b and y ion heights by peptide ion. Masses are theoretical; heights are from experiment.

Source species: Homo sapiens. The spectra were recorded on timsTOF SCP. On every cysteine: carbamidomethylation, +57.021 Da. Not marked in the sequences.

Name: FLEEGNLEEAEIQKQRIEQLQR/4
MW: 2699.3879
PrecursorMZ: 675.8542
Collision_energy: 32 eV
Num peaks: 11
261.160 100 b(2)+
390.202 41 b(3)+
519.245 38 b(4)+
599.854 35 y(9)++
663.884 13 y(10)++
690.309 27 b(6)+
720.426 39 y(11)++
784.947 25 y(12)++
820.466 29 y(13)++
884.987 73 y(14)++
949.508 43 y(15)++

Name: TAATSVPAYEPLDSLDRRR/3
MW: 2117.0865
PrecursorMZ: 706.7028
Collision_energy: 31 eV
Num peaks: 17
244.129 16 b(3)+
331.220 20 y(2)+
345.177 30 b(4)+
401.736 18 y(6)++
432.209 30 b(5)+
487.321 10 y(3)+
531.277 23 b(6)+
564.318 23 y(9)++
628.839 14 y(10)++
710.371 21 y(11)++
745.889 12 y(12)++
794.416 100 y(13)++
802.464 9 y(6)+
843.950 18 y(14)++
887.466 11 y(15)++
937.990 5 y(16)++
973.508 14 y(17)++

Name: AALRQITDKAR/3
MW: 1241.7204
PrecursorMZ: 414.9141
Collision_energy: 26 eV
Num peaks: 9
295.666 84 y(5)++
374.251 17 y(3)+
412.267 58 b(4)+
416.238 80 y(7)++
489.278 46 y(4)+
540.325 47 b(5)+
550.830 58 y(9)++
586.349 64 y(10)++
590.326 100 y(5)+

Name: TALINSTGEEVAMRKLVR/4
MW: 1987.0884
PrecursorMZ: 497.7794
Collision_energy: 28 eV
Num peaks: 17
286.176 68 b(3)+
387.271 52 y(3)+
399.260 35 b(4)+
401.758 90 y(6)++
437.276 64 y(7)++
486.810 100 y(8)++
513.303 24 b(5)+
515.366 45 y(4)+
551.332 77 y(9)++
600.335 29 b(6)+
615.853 58 y(10)++
644.364 91 y(11)++
694.888 74 y(12)++
738.404 58 y(13)++
795.425 80 y(14)++
851.967 78 y(15)++
887.447 42 b(9)+

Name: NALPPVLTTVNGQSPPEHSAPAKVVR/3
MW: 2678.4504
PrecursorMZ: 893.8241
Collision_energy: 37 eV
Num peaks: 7
299.171 100 b(3)+
396.224 51 b(4)+
482.788 64 y(9)++
644.362 36 y(12)++
669.441 33 y(6)+
837.440 48 y(16)++
1191.150 43 y(23)++

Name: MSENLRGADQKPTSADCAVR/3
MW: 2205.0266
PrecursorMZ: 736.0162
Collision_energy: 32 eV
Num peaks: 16
488.729 100 y(9)++
505.255 18 y(4)+
552.777 50 y(10)++
615.798 84 b(11)++
620.282 40 y(5)+
674.320 33 y(12)++
691.319 50 y(6)+
709.838 59 y(13)++
738.349 31 y(14)++
758.365 42 b(14)++
778.351 17 y(7)+
859.409 31 b(8)+
879.399 33 y(8)+
974.436 37 b(9)+
976.452 30 y(9)+
1102.495 18 b(10)+

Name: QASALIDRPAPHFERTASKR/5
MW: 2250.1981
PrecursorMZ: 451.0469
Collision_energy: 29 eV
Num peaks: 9
281.669 73 y(5)++
303.214 52 y(2)+
461.283 69 y(4)+
497.775 100 y(8)++
562.331 51 y(5)+
566.305 69 y(9)++
650.349 40 y(11)++
698.876 74 y(12)++
952.521 44 b(9)+

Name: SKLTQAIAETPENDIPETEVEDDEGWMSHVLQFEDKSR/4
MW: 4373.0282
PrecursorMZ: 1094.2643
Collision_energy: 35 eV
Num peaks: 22
390.246 24 y(3)+
430.266 49 b(4)+
522.290 50 b(10)++
558.325 51 b(5)+
629.362 81 b(6)+
629.831 72 y(10)++
742.446 39 b(7)+
749.873 100 b(14)++
781.384 24 y(6)+
806.415 59 b(15)++
813.483 64 b(8)+
909.442 38 y(7)+
919.463 71 b(17)++
942.525 35 b(9)+
982.452 39 y(16)++
1022.527 36 y(8)+
1034.508 51 b(19)++
1043.573 45 b(10)+
1084.042 45 b(20)++
1104.487 19 y(18)++
1148.563 23 b(21)++
1382.114 21 y(23)++

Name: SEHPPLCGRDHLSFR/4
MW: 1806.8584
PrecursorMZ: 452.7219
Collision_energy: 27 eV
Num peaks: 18
322.187 37 y(2)+
330.185 39 y(5)++
331.169 15 b(6)++
354.141 57 b(3)+
387.698 55 y(6)++
409.219 100 y(3)+
451.194 35 b(4)+
494.260 54 y(8)++
522.303 22 y(4)+
574.275 28 y(9)++
630.817 59 y(10)++
659.362 70 y(5)+
661.330 44 b(6)+
679.343 34 y(11)++
700.330 25 b(12)++
727.870 25 y(12)++
774.389 16 y(6)+
796.399 6 y(13)++

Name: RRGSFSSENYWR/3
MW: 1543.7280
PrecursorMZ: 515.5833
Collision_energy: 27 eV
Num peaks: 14
302.669 69 b(5)++
346.185 81 b(6)++
454.223 57 b(8)++
457.263 77 b(4)+
511.244 92 b(9)++
524.262 45 y(3)+
592.776 89 b(10)++
604.331 100 b(5)+
638.305 18 y(4)+
767.347 45 y(5)+
854.379 21 y(6)+
941.411 35 y(7)+
1021.481 44 b(9)+
1184.544 31 b(10)+

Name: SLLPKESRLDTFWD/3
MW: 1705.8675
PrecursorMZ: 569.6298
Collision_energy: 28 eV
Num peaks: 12
314.207 34 b(3)+
320.124 81 y(2)+
467.193 51 y(3)+
512.811 7 b(9)++
570.325 49 b(10)++
620.848 70 b(11)++
648.815 48 y(10)++
694.383 100 b(12)++
697.341 53 y(11)++
753.883 76 y(12)++
787.422 47 b(13)++
810.425 78 y(13)++